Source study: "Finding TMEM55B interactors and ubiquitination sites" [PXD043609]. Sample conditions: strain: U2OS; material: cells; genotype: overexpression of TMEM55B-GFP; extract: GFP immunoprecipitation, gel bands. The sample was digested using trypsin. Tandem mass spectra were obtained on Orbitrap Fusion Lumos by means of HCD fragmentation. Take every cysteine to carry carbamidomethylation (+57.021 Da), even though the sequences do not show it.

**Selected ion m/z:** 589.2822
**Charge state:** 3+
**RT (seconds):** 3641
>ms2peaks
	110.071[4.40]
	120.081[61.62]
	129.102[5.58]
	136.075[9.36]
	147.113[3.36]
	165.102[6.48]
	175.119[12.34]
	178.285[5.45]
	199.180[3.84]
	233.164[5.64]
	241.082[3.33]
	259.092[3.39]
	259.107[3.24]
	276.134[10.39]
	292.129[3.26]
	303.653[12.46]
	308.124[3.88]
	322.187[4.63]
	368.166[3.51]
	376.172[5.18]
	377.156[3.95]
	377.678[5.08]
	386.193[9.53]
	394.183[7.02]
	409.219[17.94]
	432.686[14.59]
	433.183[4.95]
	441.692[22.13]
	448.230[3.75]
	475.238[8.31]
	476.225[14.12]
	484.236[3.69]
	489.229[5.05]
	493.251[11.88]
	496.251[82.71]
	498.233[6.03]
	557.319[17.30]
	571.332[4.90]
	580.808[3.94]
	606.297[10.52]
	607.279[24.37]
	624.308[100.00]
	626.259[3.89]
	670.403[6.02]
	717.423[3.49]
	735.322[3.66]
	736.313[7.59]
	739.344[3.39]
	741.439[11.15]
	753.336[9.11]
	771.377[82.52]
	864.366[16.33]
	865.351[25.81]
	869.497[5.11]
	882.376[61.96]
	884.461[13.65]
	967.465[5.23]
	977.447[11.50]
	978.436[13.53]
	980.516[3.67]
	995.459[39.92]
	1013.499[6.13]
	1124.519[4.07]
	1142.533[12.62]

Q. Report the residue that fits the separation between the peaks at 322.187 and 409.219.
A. Between the peaks lies a gap of 87.032, matching serine (S), for which the residue mass is 87.032.

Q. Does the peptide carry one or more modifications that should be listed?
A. The answer is no.

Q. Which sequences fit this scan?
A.
#1 QQHVMEELFQSSFR [0.99]

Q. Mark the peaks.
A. 110.071: imm(H) | 120.081: imm(F) | 175.119: y1+ | 241.082: EE-H2O internal | 259.092: EE internal | 276.134: FQ internal | 303.653: y5-H2O++ | 322.187: y2+ | 368.166: b6-H2O++ | 376.172: b3-H2O+ | 377.156: b3-NH3+ | 377.678: y6-NH3++ | 386.193: y6++ | 394.183: b3+ | 409.219: y3+ | 432.686: b7-H2O++ | 433.183: b7-NH3++ | 441.692: b7++ | 475.238: b4-H2O+ | 476.225: b4-NH3+ | 489.229: b8-H2O++ | 493.251: b4+ | 496.251: y4+ | 498.233: b8++ | 606.297: y5-H2O+ | 607.279: y5-NH3+ | 624.308: y5+ | 735.322: b6-H2O+ | 736.313: b6-NH3+ | 753.336: b6+ | 771.377: y6+ | 864.366: b7-H2O+ | 865.351: b7-NH3+ | 882.376: b7+ | 884.461: y7+ | 967.465: a8+ | 977.447: b8-H2O+ | 978.436: b8-NH3+ | 995.459: b8+ | 1013.499: y8+ | 1124.519: b9-H2O+ | 1142.533: b9+

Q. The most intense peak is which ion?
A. mz=624.308; ion=y5+; description=the last 5 residues (QSSFR), charge 1+